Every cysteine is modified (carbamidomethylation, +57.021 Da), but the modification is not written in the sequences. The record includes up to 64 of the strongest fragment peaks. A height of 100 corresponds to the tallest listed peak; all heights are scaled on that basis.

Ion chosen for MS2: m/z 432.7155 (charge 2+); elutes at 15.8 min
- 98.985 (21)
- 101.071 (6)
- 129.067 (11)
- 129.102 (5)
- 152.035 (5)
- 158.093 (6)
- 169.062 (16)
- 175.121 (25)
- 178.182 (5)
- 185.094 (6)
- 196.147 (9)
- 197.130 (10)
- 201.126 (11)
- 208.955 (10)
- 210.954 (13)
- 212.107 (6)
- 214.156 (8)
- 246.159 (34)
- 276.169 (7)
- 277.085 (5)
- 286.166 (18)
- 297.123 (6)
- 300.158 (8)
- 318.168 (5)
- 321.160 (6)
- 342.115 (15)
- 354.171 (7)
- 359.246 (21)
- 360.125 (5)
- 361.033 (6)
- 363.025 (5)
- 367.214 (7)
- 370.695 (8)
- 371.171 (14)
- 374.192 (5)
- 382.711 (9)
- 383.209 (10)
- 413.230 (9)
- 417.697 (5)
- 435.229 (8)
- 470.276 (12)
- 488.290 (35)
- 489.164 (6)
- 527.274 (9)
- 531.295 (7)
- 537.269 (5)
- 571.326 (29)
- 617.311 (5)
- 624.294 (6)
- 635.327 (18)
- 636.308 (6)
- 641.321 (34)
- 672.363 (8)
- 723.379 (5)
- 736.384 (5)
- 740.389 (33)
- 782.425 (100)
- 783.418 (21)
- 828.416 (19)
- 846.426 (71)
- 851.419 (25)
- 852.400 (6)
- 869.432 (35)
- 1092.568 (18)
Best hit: QTM[+15.9949]ELAR (high, 99%)
Mods: oxidation on M3
Molecular formula: C34H61N11O13S
Theoretical neutral mass: 863.4171 Da
Mass error: -0.8 ppm
Matched intensity: 26%
Cleavages seen: 6 of 6
Protein match: Ubiquilin-like protein (Ubqn, Q9VWD9)
Matched peaks: a1 = 101.071, y1-NH3 = 158.093, y1 = 175.121, b2-H2O = 212.107, y2 = 246.159, y5-CH4SO²⁺ = 286.166, y5²⁺ = 318.168, y3 = 359.246, b3-NH3 = 360.125, y4-H2O = 470.276, y4 = 488.290, b4-NH3 = 489.164, y5-CH4SO = 571.326, y5-H2O = 617.311, y5 = 635.327, y6 = 736.384
Probable co-eluting peptide: GQQIEVNNHTR [z=3] - y2 = 276.169, y3 = 413.230, y4 = 527.274, y5 = 641.321, y6 = 740.389, y7 = 869.432

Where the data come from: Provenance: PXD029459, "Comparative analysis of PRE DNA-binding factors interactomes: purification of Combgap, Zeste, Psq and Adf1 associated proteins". The material is from Drosophila melanogaster. Affinity purification coupled to mass spectrometry was used to identify proteins associated with four Polycomb Response Element DNA-binding factors (Combgap, Psq, Zeste and Adf1) in Drosophila. Nuclear extracts from S2 cells were immunoprecipitated with polyclonal antibodies against each factor or with non-immune rabbit IgG as a control, each in triplicate. S2 nuclear extract immunoprecipitated with antibody-coupled protein A Sepharose, SDS elution, TCA precipitation, SDC reduction/alkylation, trypsin digestion, SDB-RPS StageTip cleanup; nanoLC C18 reverse phase, Orbitrap Fusion Lumos, DDA with HCD. Digestion enzyme: trypsin. The spectra were recorded on Orbitrap Fusion Lumos.